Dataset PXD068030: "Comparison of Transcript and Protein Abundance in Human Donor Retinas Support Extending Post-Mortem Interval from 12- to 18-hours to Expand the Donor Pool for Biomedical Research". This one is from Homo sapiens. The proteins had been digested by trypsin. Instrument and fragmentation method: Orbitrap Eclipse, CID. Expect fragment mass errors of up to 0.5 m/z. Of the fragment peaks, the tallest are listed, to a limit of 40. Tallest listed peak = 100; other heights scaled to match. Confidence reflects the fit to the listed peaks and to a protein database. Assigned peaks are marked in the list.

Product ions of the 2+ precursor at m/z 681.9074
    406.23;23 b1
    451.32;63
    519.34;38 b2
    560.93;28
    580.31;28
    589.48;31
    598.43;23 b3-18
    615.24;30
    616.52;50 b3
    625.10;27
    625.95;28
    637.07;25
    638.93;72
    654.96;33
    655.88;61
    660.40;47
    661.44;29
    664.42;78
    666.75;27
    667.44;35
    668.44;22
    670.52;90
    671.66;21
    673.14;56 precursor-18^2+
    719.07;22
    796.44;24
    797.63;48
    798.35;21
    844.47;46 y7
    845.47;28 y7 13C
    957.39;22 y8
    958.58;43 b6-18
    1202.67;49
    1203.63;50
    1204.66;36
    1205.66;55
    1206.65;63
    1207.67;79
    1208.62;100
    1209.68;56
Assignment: [+304.2071]-TLPWSSVLR
Confidence: strong, 90%
Other contenders: -
Calculated mass: 1361.7992 Da; Precursor error: +0.8 ppm; Matched intensity: 19%; Bond coverage: 3 of 8; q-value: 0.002; Protein match: TBC1 domain family member 10A (TBC1D10A, Q9BXI6); Organism: Homo sapiens